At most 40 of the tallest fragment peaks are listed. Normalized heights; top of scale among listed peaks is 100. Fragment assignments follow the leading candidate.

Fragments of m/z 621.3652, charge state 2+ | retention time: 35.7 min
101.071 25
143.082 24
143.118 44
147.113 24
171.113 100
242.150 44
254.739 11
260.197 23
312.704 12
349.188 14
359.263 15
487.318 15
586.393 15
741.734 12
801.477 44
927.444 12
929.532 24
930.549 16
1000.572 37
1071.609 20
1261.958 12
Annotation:
* 147.113 = y1
* 260.197 = y2
* 359.263 = y3
* 487.318 = y4
* 586.393 = y5
* 801.477 = y7
* 929.532 = y8
* 1000.572 = y9
* 1071.609 = y10
* 171.113 = b2
* 242.150 = b3
* 143.118 = a2
* 143.082 = AA internal
* 101.071 = imm Q
Potential peptides: {"VAAAQSQVQVLK": "secure"}
PTMs: none; Chemical formula: C54H96N16O17; Intensity explained: 84%; Bond coverage: 9 of 11; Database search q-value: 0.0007; Protein's organism: Homo sapiens

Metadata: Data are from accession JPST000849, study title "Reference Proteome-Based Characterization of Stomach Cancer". This one is from Homo sapiens. Sample conditions: strain: MKN-74; material: cells; health: stomach cancer; fraction: fraction 7. Proteins were cut into peptides with trypsin. MS2 spectra: HCD, acquired on Q Exactive.